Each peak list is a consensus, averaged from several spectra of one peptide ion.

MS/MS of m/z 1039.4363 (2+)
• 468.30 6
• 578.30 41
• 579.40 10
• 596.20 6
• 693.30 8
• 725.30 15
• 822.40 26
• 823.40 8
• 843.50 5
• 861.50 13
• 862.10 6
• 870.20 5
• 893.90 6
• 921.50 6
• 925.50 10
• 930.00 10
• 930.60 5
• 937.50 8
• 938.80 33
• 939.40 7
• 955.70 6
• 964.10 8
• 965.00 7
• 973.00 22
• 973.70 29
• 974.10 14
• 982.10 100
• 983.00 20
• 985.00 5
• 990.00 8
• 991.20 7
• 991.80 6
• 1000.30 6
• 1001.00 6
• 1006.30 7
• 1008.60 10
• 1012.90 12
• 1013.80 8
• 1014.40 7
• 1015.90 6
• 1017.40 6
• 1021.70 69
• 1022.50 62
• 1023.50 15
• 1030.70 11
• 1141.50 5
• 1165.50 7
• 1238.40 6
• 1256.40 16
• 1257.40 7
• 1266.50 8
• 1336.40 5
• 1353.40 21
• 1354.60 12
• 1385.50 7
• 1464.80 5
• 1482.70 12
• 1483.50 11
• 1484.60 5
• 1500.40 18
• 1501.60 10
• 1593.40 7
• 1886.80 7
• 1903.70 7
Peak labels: y5 = 578.30, y6 = 693.30, y7 = 822.40, y8 = 937.50, y10 = 1165.50, y11 = 1266.50, y12 = 1353.40, y13 = 1482.70, y15 2+ = 870.20, y16 2+ = 938.80, y17 2+ = 982.10, b4 = 468.30, b5 = 596.20, b6 = 725.30, b10 = 1141.50, b11 = 1256.40, b12 = 1385.50, b13 = 1500.40, b17 = 1903.70, y12-NH3 = 1336.40, y17-H2O 2+ = 973.00, b11-H2O = 1238.40, b17-NH3 = 1886.80, precursor-H2O 2+ = 1030.70, y5 isotope = 579.40, y7 isotope = 823.40, b11 isotope = 1257.40, y12 isotope = 1354.60, b13 isotope = 1501.60
Possible sequences: {"DSHQQESTNNDEDSTSKR": "secure, 99%"}
Theoretical neutral mass: 2076.8580 Da
Protein's organism: Rattus norvegicus
Order not fixed by the main ion series: S14-K17

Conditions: Material from Rattus norvegicus was analysed. The fragments were produced by CID. Fragment tolerance: 0.5 m/z.